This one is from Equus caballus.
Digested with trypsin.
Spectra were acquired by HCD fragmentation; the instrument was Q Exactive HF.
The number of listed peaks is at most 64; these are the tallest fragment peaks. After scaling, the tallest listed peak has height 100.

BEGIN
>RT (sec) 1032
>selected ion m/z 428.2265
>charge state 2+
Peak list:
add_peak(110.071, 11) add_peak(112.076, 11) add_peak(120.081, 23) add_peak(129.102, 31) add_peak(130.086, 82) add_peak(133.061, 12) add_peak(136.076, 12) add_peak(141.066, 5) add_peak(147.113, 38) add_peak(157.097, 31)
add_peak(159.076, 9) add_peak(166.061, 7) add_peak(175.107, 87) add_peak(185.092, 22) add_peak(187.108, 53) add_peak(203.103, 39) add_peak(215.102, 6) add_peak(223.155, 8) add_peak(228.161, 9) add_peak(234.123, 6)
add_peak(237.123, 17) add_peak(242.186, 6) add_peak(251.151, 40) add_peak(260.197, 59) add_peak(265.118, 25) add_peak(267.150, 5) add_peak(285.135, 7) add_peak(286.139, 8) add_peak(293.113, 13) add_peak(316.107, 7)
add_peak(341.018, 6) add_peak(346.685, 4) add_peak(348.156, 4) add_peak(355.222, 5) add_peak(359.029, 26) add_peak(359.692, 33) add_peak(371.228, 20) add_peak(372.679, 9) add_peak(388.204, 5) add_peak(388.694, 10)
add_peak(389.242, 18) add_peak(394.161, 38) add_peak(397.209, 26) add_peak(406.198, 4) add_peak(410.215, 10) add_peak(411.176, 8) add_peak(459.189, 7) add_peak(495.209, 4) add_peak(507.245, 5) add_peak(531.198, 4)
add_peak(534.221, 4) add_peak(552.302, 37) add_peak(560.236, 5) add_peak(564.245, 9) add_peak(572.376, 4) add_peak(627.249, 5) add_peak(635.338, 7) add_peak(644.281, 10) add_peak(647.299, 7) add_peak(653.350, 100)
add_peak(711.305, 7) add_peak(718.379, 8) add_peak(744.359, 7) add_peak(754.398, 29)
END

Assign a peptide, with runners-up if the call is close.
TTTYELK - 99%

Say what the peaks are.
147.113 (y(1)), 260.197 (y(2)), 389.242 (y(3)), 552.302 (y(4)), 653.350 (y(5)), 754.398 (y(6)), 203.103 (b(2)), 129.102 (y(1)-H2O), 130.086 (y(1)-NH3), 242.186 (y(2)-H2O), 371.228 (y(3)-H2O), 635.338 (y(5)-H2O), 185.092 (b(2)-H2O), 286.139 (b(3)-H2O), 175.107 (a(2)), 237.123 (TY-CO internal), 265.118 (TY internal), 293.113 (YE internal), 394.161 (TYE internal), 406.198 (YEL internal), 495.209 (TTYE internal), 507.245 (TYEL internal), 136.076 (imm Y)